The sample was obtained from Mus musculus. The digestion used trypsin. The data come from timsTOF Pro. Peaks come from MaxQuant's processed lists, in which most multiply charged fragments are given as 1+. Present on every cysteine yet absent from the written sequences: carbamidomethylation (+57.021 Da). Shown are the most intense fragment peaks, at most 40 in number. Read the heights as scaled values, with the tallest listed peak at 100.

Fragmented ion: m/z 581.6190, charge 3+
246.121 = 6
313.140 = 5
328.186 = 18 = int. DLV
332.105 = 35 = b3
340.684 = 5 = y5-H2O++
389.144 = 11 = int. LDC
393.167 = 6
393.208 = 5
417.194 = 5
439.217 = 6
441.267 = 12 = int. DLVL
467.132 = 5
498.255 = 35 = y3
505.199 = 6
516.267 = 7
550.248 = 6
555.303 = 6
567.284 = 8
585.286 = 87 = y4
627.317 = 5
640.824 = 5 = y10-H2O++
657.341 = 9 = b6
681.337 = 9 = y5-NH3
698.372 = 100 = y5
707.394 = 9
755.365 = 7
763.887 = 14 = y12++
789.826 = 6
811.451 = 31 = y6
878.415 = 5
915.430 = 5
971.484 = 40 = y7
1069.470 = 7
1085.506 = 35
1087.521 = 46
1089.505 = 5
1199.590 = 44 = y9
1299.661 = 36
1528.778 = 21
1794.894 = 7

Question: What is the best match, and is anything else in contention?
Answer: SEDLVLDCLLSWHR - 99%

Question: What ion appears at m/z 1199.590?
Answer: m/z: 1199.590 | Ion: y9 | Description: the last 9 residues (LDCLLSWHR), charge 1+